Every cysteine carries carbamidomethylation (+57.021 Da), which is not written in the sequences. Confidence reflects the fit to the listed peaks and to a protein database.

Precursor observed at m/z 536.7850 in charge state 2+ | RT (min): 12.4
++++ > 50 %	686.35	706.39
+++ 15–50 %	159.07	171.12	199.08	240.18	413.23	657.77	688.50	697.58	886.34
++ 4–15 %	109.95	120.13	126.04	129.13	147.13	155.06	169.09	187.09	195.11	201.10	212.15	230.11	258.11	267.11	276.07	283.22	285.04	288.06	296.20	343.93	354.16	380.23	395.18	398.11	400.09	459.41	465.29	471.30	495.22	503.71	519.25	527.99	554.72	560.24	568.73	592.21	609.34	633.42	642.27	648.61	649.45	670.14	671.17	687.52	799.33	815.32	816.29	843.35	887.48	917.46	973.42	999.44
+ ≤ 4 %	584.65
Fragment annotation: y1-H2O (129.13); y1 (147.13); a2 (159.07); b2-H2O (169.09); b2 (187.09); a3 (230.11); b3-H2O (240.18); b3 (258.11); y7²⁺ (343.93); y4-NH3 (400.09); y5-NH3 (471.30); y7 (686.35); y7 M+1 (687.52); a9 (799.33); y8 (815.32); y9 (886.34); y9 M+1 (887.48); y10 (973.42)
Call: VSAEPTANGVK
Confidence: medium, 80%

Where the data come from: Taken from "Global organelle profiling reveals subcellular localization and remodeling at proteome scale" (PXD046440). Organisms in this study: Homo sapiens and Human coronavirus OC43. Recorded for this sample: strain: HEK293; material: cells. Protease used: trypsin. The fragmentation method was HCD, and the measurements were made on Orbitrap Fusion Lumos. Expect fragment mass errors of up to 0.5 m/z.